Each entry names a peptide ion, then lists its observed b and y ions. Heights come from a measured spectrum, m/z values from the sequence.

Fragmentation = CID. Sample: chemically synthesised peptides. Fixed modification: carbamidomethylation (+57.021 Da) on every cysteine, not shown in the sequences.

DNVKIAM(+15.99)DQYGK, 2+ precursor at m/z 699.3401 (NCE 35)
204.134 30 y2
367.198 100 y3
457.241 450 b4
495.256 100 y4
535.271 30 y9++
570.325 290 b5
584.805 10 y10++
610.283 190 y5
626.287 10 b11++
641.362 250 b6
757.319 240 y6
788.397 50 b7
828.356 999 y7
903.424 90 b8
941.440 859 y8
1031.483 70 b9
1194.546 100 b10
1251.567 40 b11

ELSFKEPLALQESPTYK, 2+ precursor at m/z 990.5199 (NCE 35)
310.176 20 y2
477.234 10 b4
508.277 70 y4
595.309 110 y5
605.329 50 b5
688.359 20 y12++
724.351 70 y6
734.372 210 b6
752.406 90 y13++
825.940 90 y14++
835.935 50 b15++
852.410 130 y7
869.457 130 y15++
917.467 40 b16++
925.999 50 y16++
944.509 50 b8
965.494 170 y8
1015.546 40 b9
1036.531 140 y9
1128.630 60 b10
1149.615 20 y10
1246.668 999 y11
1256.688 30 b11
1375.710 340 y12
1385.731 80 b12
1472.763 60 b13
1503.805 60 y13
1650.874 10 y14
1670.864 10 b15
1737.906 10 y15
1833.927 10 b16

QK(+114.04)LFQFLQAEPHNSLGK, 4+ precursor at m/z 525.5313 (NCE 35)
186.106 10 b2++
204.134 10 y2
242.648 20 b3++
294.487 20 y8+++
316.182 40 b4++
317.218 20 y3
318.166 10 y9+++
328.180 40 y6++
360.853 70 y10+++
371.204 310 b2
376.706 340 y7++
380.211 210 b5++
398.547 260 y11+++
404.250 20 y4
441.227 80 y8++
447.570 300 y12+++
453.745 290 b6++
476.746 330 y9++
484.288 100 b3
490.256 150 y13+++
510.287 559 b7++
518.293 40 y5
539.279 30 y14+++
540.775 899 y10++
565.958 60 b13+++
574.317 120 b8++
576.974 70 y15+++
594.969 80 b14+++
597.317 999 y11++
609.835 70 b9++
631.356 110 b4
632.664 50 b15+++
651.671 40 b16+++
655.352 20 y6
670.852 819 y12++
674.356 130 b10++
722.883 30 b11++
734.881 90 y13++
752.405 110 y7
759.415 70 b5
791.412 10 b12++
864.957 10 y15++
881.448 10 y8
906.483 80 b6
952.485 30 y9
1019.567 10 b7

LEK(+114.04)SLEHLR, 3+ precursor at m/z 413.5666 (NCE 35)
175.119 80 y1
213.135 120 y3++
243.134 150 b2
277.656 40 y4++
288.203 160 y2
334.198 40 y5++
343.198 20 b5++
377.714 120 y6++
407.719 220 b6++
425.262 250 y3
476.248 90 b7++
485.272 40 b3
498.783 999 y7++
532.790 40 b8++
554.305 370 y4
563.304 569 y8++
572.304 40 b4
667.389 40 y5
685.388 50 b5
754.421 30 y6
814.430 30 b6

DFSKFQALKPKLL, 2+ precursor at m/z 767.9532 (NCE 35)
245.186 20 y2
263.103 30 b2
350.135 60 b3
356.260 20 y6++
373.281 90 y3
455.808 20 y8++
469.243 10 b8++
470.334 939 y4
478.230 80 b4
529.342 30 y9++
581.816 50 b10++
593.390 180 y10++
598.429 679 y5
625.298 240 b5
636.906 490 y11++
645.864 559 b11++
702.406 819 b12++
710.440 909 y12++
711.513 470 y6
753.357 170 b6
782.550 260 y7
824.394 220 b7
910.608 270 y8
937.478 909 b8
1057.677 689 y9
1065.573 999 b9
1162.625 30 b10
1185.772 40 y10
1272.804 40 y11
1290.720 30 b11

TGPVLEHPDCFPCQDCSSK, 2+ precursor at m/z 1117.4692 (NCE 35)
355.198 20 b4
468.282 30 b5
481.208 190 y4
553.750 20 b10++
596.234 60 y5
597.324 70 b6
724.293 40 y6
734.383 430 b7
819.856 70 b14++
831.436 20 b8
877.369 20 b15++
883.832 30 y14++
884.324 50 y7
940.374 120 y15++
946.463 310 b9
957.384 30 b16++
981.376 589 y8
989.908 10 y16++
1038.435 210 y17++
1044.416 30 b18++
1066.945 60 y18++
1106.494 60 b10
1128.445 50 y9
1253.562 380 b11
1288.475 360 y10
1350.615 20 b12
1403.502 100 y11
1500.555 999 y12
1510.645 50 b13
1637.614 210 y13
1638.704 270 b14
1753.731 190 b15
1766.657 80 y14
1879.741 40 y15
1913.761 20 b16

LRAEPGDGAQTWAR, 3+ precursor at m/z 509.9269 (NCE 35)
175.119 20 y1
246.156 50 y2
267.145 20 y4++
312.677 10 b6++
331.174 70 y5++
370.190 40 b7++
395.204 30 y7++
398.701 60 b8++
432.235 120 y3
434.220 470 b9++
470.272 50 b4
498.249 999 b10++
529.754 30 y10++
533.283 190 y4
548.773 160 b11++
624.346 20 b6
641.812 70 b12++
661.342 190 y5
677.331 70 b13++
739.373 50 b7
789.400 10 y7
796.395 30 b8
867.432 50 b9

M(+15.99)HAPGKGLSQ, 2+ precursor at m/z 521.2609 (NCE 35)
234.108 40 y2
266.658 30 y5++
285.102 350 b2
356.139 509 b3
404.214 30 y4
447.743 10 y9++
448.226 70 b9++
453.191 20 b4
510.213 10 b5
532.309 10 y5
589.330 30 y6
638.308 10 b6
686.383 999 y7
757.420 420 y8
808.413 100 b8
894.479 10 y9
895.445 60 b9

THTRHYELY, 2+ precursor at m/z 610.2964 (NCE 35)
182.081 10 y1
239.114 80 b2
295.165 60 y2
340.162 20 b3
398.696 50 b6++
424.208 20 y3
440.719 10 y6++
463.217 669 b7++
496.263 70 b4
519.759 999 b8++
559.773 50 y8++
587.271 50 y4
633.322 90 b5
724.330 30 y5
796.385 80 b6
880.431 30 y6
925.427 110 b7
981.479 130 y7
1038.512 10 b8

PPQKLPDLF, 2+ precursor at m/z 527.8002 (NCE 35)
166.086 50 y1
195.113 10 b2
226.137 20 b4++
279.170 90 y2
323.171 20 b3
331.205 20 b6++
388.719 230 b7++
445.261 699 b8++
451.266 70 b4
479.274 999 y8++
491.250 170 y4
564.350 140 b5
604.334 30 y5
661.403 30 b6
732.429 40 y6
776.430 200 b7
860.488 40 y7
889.514 80 b8
957.540 130 y8

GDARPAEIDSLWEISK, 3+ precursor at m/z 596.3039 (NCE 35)
234.145 100 y2
331.679 20 y5++
347.229 50 y3
349.167 60 b7++
388.221 40 y6++
400.194 30 b4
405.709 280 b8++
431.737 30 y7++
463.222 200 b9++
476.271 200 y4
489.251 100 y8++
497.247 50 b5
506.738 180 b10++
545.793 110 y9++
563.280 500 b11++
568.284 50 b6
656.320 140 b12++
662.351 999 y5
694.359 10 y12++
697.326 210 b7
720.841 190 b13++
772.409 20 y13++
775.435 130 y6
777.383 490 b14++
807.928 30 y14++
810.410 90 b8
820.899 350 b15++
862.467 160 y7
925.437 60 b9
977.494 140 y8
1012.469 50 b10
1125.553 20 b11

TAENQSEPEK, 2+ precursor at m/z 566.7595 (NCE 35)
173.092 261 b2
373.208 999 y3
416.178 87 b4
480.717 434 y8++
502.251 434 y4
516.236 304 y9++
544.236 782 b5
589.283 391 y5
717.341 217 y6
760.311 478 b7
831.384 521 y7
960.427 478 y8
986.406 217 b9

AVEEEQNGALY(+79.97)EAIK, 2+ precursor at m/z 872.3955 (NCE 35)
260.197 20 y2
300.155 50 b3
331.234 210 y3
429.198 150 b4
444.217 70 y7++
460.277 370 y4
472.728 60 y8++
529.750 60 y9++
558.241 220 b5
593.779 40 y10++
658.300 50 y11++
686.299 340 b6
703.306 849 y5
722.821 270 y12++
787.343 420 y13++
800.342 350 b7
816.390 829 y6
836.877 210 y14++
857.364 330 b8
887.427 330 y7
928.401 180 b9
944.449 999 y8
1041.485 330 b10
1058.492 589 y9
1186.550 80 y10
1284.514 170 b11
1315.593 210 y11
1413.557 90 b12
1444.636 110 y12
1484.594 80 b13
1573.678 30 y13
1597.678 200 b14

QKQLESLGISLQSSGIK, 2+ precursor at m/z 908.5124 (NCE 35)
491.282 150 y5
619.341 250 y6
627.346 50 b5
732.425 150 y7
778.918 200 b15++
780.436 100 y15++
819.457 849 y8
827.462 200 b7
835.460 50 b16++
844.483 350 y16++
884.484 50 b8
932.541 200 y9
989.563 999 y10
997.568 150 b9
1084.600 50 b10
1102.647 250 y11
1189.679 599 y12
1318.721 250 y13
1431.805 200 y14
1559.864 200 y15